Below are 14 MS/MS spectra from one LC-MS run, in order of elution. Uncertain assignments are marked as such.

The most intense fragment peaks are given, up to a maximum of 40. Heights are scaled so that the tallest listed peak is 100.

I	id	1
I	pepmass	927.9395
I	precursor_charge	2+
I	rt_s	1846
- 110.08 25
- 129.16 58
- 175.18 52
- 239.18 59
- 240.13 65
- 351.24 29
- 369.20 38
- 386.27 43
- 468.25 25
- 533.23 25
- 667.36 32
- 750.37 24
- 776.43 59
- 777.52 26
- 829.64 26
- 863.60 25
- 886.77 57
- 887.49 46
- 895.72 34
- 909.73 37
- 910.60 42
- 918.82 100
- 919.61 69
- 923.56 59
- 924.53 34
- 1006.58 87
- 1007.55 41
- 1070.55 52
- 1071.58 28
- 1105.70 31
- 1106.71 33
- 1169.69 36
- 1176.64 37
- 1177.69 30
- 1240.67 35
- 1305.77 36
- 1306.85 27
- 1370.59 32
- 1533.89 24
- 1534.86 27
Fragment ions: {"y1": 175.18, "b2-H2O": 239.18, "b2-NH3": 240.13, "b3-NH3": 369.20, "b3": 386.27, "b4-NH3": 468.25, "y5": 533.23, "b6-H2O": 667.36, "y8": 776.43, "y8 13C": 777.52, "y16++": 863.60, "precursor-H2O++": 918.82, "y9": 923.56, "y9 13C": 924.53, "y10": 1070.55, "y10 13C": 1071.58, "y11": 1169.69, "y12": 1240.67}
Likeliest peptide: QKEVEAVM[Oxidation]FGGESEAAR isolated at M+1 (prob. 99%)
Elemental formula: C77H124N22O29S; Neutral mass: 1853.864 Da (M+1 peak)

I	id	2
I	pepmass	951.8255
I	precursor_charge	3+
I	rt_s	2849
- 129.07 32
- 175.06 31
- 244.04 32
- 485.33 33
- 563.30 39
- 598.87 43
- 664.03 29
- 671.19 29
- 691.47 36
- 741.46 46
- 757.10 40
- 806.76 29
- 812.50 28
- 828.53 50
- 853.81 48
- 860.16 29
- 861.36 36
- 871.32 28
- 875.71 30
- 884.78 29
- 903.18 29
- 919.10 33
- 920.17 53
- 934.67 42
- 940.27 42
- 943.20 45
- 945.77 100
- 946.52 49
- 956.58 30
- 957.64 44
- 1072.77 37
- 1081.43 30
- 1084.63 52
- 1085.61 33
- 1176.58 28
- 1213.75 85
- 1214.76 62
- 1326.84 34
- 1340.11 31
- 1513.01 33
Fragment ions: {"y1": 175.06, "b4": 485.33, "y4": 563.30, "y10++": 664.03, "y5": 691.47, "b6": 741.46, "y11++": 757.10, "y12++ or b19+++": 806.76, "y6": 828.53, "y13++": 871.32, "b14-H2O++": 875.71, "b14++": 884.78, "y7": 956.58, "b17++": 1081.43, "y8": 1084.63, "y8 13C": 1085.61, "y9": 1213.75, "y9 13C": 1214.76, "y10": 1326.84}
Likeliest peptide: KLQDQQKQNEVWLEQQHQQFLR isolated at M+2 (prob. 70%); or KLQDQQKQN[Deamidated]EVWLEQQHQQFLR isolated at M+1 (prob. 20%)
Neutral mass: 2852.455 Da (M+2 peak)

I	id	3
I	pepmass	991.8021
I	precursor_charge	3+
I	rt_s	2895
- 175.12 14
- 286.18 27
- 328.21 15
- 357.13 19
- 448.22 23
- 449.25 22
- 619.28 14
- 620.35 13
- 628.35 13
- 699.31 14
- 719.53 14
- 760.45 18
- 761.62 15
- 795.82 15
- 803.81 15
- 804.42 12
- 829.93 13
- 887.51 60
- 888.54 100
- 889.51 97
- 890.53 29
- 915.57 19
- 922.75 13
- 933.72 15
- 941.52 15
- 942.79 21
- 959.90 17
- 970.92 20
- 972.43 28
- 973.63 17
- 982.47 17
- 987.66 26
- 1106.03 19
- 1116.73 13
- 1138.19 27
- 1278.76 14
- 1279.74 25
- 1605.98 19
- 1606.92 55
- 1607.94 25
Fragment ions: {"y1": 175.12, "b3": 286.18, "b4": 357.13, "y3": 449.25, "b7": 628.35, "b8": 699.31, "y6": 760.45, "y7": 889.51, "y7 13C": 890.53, "b18-H2O++": 933.72, "b18++": 942.79, "y16++": 959.90}
Likeliest peptide: TPSAAEAAPVC[Carbamidomethyl]KEPQQM[Oxidation]ALSEPTIC[Carbamidomethyl]NR isolated at M+1 (prob. 75%); or TPSAAEAAPVC[Carbamidomethyl]KEPQ[Deamidated]QM[Oxidation]ALSEPTIC[Carbamidomethyl]NR (prob. 5%); or TPSAAEAAPVC[Carbamidomethyl]KEPQQ[Deamidated]M[Oxidation]ALSEPTIC[Carbamidomethyl]NR (prob. 5%)
Neutral mass: 2972.384 Da (M+1 peak)

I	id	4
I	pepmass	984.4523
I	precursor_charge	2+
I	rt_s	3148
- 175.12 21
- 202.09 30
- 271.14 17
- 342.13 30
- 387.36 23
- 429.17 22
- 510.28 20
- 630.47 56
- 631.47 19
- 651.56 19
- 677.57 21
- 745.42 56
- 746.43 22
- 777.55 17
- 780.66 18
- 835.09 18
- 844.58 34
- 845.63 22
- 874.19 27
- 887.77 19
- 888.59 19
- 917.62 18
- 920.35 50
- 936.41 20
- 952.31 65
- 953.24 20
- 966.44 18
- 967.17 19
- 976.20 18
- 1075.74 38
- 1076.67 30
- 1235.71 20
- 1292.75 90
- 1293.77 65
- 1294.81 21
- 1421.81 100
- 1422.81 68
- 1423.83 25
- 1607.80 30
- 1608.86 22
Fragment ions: {"y1": 175.12, "b2": 202.09, "b3-H2O": 271.14, "b4-H2O": 342.13, "y3": 387.36, "b5-H2O": 429.17, "y6": 630.47, "y6 13C": 631.47, "y7": 745.42, "y7 13C": 746.43, "y8": 844.58, "y8 13C": 845.63, "y10": 1075.74, "y10 13C": 1076.67, "y11": 1235.71, "y12": 1292.75, "y12 13C": 1293.77, "y13": 1421.81, "y13 13C": 1422.81, "y15": 1607.80, "y15 13C": 1608.86}
Likeliest peptide: NSSASVEGC[Carbamidomethyl]C[Carbamidomethyl]AVDGSVVLR isolated at M+1 (prob. 99%)
Elemental formula: C77H131N25O31S2; Neutral mass: 1966.890 Da (M+1 peak)

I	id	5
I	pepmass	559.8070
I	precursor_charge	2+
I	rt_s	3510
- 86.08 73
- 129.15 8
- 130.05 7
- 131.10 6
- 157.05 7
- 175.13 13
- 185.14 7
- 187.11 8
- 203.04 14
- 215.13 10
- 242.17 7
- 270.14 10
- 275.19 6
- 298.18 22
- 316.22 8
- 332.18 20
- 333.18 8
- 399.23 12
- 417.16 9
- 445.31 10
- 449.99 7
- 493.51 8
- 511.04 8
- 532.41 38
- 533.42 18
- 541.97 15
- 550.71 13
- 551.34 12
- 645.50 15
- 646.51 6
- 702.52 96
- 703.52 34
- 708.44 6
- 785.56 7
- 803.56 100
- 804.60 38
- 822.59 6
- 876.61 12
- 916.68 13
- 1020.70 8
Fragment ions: {"imm. L/I": 86.08, "y1-H2O": 129.15, "a2": 175.13, "b2-H2O": 185.14, "b2": 203.04, "y3": 275.19, "b3-H2O": 298.18, "b3": 316.22, "y4": 332.18, "b4-H2O": 399.23, "b4": 417.16, "y5": 445.31, "y10-H2O++": 449.99, "y11-H2O++": 493.51, "y6": 532.41, "y6 13C": 533.42, "precursor-H2O++": 550.71, "y7": 645.50, "y8": 702.52, "y8 13C": 703.52, "y9-H2O": 785.56, "y9": 803.56, "y9 13C": 804.60, "y10": 916.68}
Likeliest peptide: N[Deamidated]SLTGLSIGGAK (prob. 98%)
Elemental formula: C47H83N13O18; Neutral mass: 1117.599 Da

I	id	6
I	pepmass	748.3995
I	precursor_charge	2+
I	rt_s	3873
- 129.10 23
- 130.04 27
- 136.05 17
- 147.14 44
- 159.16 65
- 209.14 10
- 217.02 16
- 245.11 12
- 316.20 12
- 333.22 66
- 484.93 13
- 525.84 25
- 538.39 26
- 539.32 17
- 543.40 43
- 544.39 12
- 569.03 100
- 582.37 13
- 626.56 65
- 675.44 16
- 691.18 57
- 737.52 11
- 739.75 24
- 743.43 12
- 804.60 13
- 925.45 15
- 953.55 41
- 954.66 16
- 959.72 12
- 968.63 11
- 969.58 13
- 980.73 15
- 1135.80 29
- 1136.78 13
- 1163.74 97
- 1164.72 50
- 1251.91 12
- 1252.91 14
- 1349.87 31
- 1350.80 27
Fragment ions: {"y1-H2O": 129.10, "y1-NH3": 130.04, "y1": 147.14, "imm. W": 159.16, "a2": 217.02, "b2": 245.11, "y2-NH3": 316.20, "y2": 333.22, "b10++": 525.84, "y4": 543.40, "y4 13C": 544.39, "y10++": 569.03, "b11++": 582.37, "y11++": 626.56, "b12++": 675.44, "y12++": 691.18, "precursor-H2O++": 739.75, "b7": 743.43, "b9": 953.55, "b9 13C": 954.66, "y8": 980.73, "b11": 1163.74, "b11 13C": 1164.72, "y11": 1251.91, "b12": 1349.87, "b12 13C": 1350.80}
Likeliest peptide: DEN[Deamidated]GVARPLPLWK (prob. 99%)
Elemental formula: C68H106N18O20; Neutral mass: 1494.784 Da

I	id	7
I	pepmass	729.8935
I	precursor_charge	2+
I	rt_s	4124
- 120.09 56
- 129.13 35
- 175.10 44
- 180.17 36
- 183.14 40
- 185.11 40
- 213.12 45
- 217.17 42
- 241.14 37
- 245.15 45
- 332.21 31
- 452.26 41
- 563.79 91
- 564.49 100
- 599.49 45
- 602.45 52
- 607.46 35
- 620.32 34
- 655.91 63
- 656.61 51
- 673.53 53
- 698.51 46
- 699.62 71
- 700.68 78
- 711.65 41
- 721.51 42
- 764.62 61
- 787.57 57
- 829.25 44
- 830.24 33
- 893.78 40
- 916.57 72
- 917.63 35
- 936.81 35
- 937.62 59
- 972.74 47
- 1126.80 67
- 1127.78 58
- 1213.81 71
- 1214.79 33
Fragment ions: {"y1": 175.10, "a2": 217.17, "b2": 245.15, "b3": 332.21, "y5": 602.45, "y11++": 607.46, "y12++": 655.91, "y6": 673.53, "y7": 787.57, "y8": 916.57, "y8 13C": 917.63, "y10": 1126.80, "y10 13C": 1127.78, "y11": 1213.81, "y11 13C": 1214.79}
Likeliest peptide: FPSPLENASVLQR isolated at M+1 (prob. 99%)
Elemental formula: C65H104N18O20; Neutral mass: 1457.772 Da (M+1 peak)

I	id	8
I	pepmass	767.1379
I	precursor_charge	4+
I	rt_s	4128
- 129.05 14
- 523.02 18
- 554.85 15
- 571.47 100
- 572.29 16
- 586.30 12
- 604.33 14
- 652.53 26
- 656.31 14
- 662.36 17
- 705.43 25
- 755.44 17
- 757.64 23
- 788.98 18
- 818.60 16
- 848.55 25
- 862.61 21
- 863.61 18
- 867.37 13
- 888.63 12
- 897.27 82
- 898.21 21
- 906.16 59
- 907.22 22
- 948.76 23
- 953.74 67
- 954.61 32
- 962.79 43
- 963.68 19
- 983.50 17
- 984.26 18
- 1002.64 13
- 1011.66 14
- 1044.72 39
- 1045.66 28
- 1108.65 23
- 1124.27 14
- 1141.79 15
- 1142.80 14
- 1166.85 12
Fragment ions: {"y9++": 523.02, "y10++": 571.47, "y5-H2O": 586.30, "y5": 604.33, "y17+++": 652.53, "b12++": 656.31, "y6": 705.43, "b6": 755.44, "b14++": 788.98, "y7": 818.60, "b15++": 862.61, "b16++": 906.16, "b17-H2O++": 953.74, "b17++": 962.79, "y9": 1044.72, "y9 13C": 1045.66, "b20++": 1124.27, "y10": 1141.79, "y10 13C": 1142.80}
Likeliest peptide: VFIEHEPGNSVTHEFSLPPELTEAEKK isolated at M+1 (prob. 90%)
Elemental formula: C138H210N34O45; Neutral mass: 3064.522 Da (M+1 peak)

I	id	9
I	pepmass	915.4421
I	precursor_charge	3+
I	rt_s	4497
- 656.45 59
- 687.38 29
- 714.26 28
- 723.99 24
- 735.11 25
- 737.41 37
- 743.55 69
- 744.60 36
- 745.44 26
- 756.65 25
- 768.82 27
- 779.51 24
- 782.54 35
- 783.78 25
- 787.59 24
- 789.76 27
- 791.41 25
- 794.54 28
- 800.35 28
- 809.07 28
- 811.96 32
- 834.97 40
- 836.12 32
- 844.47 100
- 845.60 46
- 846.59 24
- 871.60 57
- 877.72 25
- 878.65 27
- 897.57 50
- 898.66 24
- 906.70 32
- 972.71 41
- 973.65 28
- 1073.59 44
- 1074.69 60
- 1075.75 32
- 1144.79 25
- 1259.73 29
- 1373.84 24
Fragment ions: {"y6": 656.45, "b12++": 687.38, "b13-H2O++": 735.11, "y7": 743.55, "y7 13C": 744.60, "y15++": 800.35, "y8": 844.47, "y8 13C": 845.60, "y9": 972.71, "y9 13C": 973.65, "y10": 1073.59, "y11": 1144.79}
Likeliest peptide: EN[Deamidated]VEYSVHADDLLNATQTSPAELAR (prob. 35%); or ENVEYSVHADDLLNATQTSPAELAR isolated at M+1 (prob. 30%); or ENVEYSVHADDLLN[Deamidated]ATQTSPAELAR (prob. 10%); or ENVEYSVHADDLLNATQ[Deamidated]TSPAELAR (prob. 10%)
Neutral mass: 2743.304 Da

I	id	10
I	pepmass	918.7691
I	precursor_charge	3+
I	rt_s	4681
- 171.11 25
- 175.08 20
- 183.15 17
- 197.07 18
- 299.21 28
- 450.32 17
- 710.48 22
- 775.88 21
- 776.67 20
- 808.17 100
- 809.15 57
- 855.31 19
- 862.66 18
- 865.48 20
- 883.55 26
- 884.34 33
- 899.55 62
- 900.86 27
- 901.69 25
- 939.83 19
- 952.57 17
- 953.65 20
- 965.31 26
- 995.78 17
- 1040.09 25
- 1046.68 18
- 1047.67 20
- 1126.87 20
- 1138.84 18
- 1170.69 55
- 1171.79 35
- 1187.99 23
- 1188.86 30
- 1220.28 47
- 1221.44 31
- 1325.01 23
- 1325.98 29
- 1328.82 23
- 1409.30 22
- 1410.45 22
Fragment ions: {"y1": 175.08, "y22-H2O+++ or y6": 808.17, "y7": 865.48, "y8": 952.57, "y17++": 953.65, "b19-H2O++": 965.31, "y10": 1170.69, "y22++": 1220.28, "y12": 1328.82}
Likeliest peptide: LTTPTYGDLN[Deamidated]HLVSAAM[Oxidation]SGVTC[Carbamidomethyl]C[Carbamidomethyl]LR (prob. 80%); or something unlisted (prob. 20%)
Neutral mass: 2753.285 Da

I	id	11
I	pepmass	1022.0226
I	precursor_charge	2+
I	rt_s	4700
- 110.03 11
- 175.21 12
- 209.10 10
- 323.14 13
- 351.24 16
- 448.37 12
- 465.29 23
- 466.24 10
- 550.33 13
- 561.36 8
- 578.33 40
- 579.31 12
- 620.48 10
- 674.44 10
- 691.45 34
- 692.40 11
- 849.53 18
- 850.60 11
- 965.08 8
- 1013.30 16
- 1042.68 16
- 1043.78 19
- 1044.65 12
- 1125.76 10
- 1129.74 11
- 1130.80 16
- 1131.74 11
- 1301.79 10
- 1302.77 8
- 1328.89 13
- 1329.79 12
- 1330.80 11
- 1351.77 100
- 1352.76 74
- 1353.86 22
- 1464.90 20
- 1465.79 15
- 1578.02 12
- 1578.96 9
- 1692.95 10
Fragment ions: {"imm. H": 110.03, "y1": 175.21, "b4": 351.24, "b5-NH3": 448.37, "b5": 465.29, "a6": 550.33, "b6-NH3": 561.36, "b6": 578.33, "b6 13C": 579.31, "b7-NH3": 674.44, "b7": 691.45, "b7 13C": 692.40, "y7": 849.53, "y7 13C": 850.60, "y9": 1125.76, "y11": 1351.77, "y11 13C": 1352.76, "y12": 1464.90, "y12 13C": 1465.79, "y13": 1578.02, "y13 13C": 1578.96}
Likeliest peptide: AAAHNLLPEFEPVETFTR isolated at M+1 (prob. 90%)
Elemental formula: C93H140N24O28; Neutral mass: 2042.031 Da (M+1 peak)

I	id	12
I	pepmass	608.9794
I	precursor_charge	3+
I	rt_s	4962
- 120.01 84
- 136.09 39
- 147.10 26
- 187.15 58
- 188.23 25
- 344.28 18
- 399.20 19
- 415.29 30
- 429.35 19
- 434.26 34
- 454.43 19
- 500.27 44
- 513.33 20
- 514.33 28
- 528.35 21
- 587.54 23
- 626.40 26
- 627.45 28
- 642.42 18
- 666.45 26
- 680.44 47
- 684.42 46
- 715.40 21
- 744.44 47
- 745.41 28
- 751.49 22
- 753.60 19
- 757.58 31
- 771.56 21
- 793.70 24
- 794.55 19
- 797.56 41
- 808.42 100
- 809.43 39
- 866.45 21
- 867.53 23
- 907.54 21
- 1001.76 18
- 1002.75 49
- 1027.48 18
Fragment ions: {"imm. Y": 136.09, "y1": 147.10, "b7++": 399.20, "b4": 500.27, "y8++": 514.33, "b6-H2O": 666.45, "y5": 680.44, "b6": 684.42, "y6": 793.70, "b7": 797.56, "b8-H2O": 866.45, "y8": 1027.48}
Likeliest peptide: DRDLPSLSM[Oxidation]LYEQLK isolated at M+1 (prob. 95%)
Elemental formula: C79H130N20O27S; Neutral mass: 1823.916 Da (M+1 peak)

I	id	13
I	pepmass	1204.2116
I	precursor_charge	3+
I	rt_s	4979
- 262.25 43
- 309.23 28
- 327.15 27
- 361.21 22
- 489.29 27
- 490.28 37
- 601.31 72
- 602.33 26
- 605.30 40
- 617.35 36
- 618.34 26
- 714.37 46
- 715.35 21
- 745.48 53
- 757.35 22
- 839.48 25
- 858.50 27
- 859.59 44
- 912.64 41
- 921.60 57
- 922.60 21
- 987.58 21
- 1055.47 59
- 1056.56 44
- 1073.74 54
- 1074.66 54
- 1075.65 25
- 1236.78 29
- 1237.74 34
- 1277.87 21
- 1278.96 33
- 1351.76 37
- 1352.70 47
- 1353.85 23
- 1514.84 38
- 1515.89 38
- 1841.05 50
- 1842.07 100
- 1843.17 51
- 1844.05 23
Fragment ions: {"y2": 262.25, "y5++": 309.23, "y3": 361.21, "y4": 489.29, "y5": 617.35, "y6": 745.48, "b7": 757.35, "b8-NH3": 839.48, "y7": 858.50, "b10": 1055.47, "b10 13C": 1056.56, "y9": 1073.74, "y10": 1236.78, "y22++": 1277.87, "y11": 1351.76, "y12": 1514.84, "y12 13C": 1515.89, "y15": 1841.05}
Likeliest peptide: MGSM[Oxidation]GNYVAQPEGGMEIPTQYDYSQLQQQVSR isolated at M+2 (prob. 60%); or M[Oxidation]GSMGNYVAQPEGGMEIPTQYDYSQLQQQVSR isolated at M+2 (prob. 30%)
Neutral mass: 3609.613 Da (M+2 peak)

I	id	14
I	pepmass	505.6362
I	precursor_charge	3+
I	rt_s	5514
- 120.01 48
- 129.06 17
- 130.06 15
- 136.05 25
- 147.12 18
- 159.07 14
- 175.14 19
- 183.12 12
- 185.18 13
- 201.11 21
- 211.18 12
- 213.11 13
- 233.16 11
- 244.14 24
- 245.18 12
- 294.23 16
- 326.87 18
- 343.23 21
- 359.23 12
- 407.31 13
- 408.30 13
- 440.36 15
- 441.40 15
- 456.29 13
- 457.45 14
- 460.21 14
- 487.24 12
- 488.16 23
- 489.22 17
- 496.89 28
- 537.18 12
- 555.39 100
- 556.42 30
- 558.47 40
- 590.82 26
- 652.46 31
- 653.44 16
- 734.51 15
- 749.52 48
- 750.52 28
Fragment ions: {"imm. F": 120.01, "y1": 147.12, "imm. W": 159.07, "b3++": 185.18, "y2": 294.23, "b6++": 326.87, "y3": 407.31, "b4": 440.36, "b5": 555.39, "b5 13C": 556.42, "b6": 652.46, "b6 13C": 653.44, "y6": 749.52, "y6 13C": 750.52}
Likeliest peptide: RVLADPLGWVLFK isolated at M+1 (prob. 99%)
Elemental formula: C74H116N18O16; Neutral mass: 1513.887 Da (M+1 peak)

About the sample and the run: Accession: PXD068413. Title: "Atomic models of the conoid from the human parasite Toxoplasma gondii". The sample was obtained from Toxoplasma gondii. Isolated conoid preparation run on 12% Bis-Tris SDS-PAGE, lanes cut into three sections and pooled, in-gel trypsin digestion; 2 h gradient on C18 CSH nanocolumn, Orbitrap Eclipse OT-IT-HCD. Enzymatic digestion was performed using trypsin. Measurements were performed with Orbitrap Eclipse as the instrument. The fragment scans are low resolution (about ±0.5 m/z).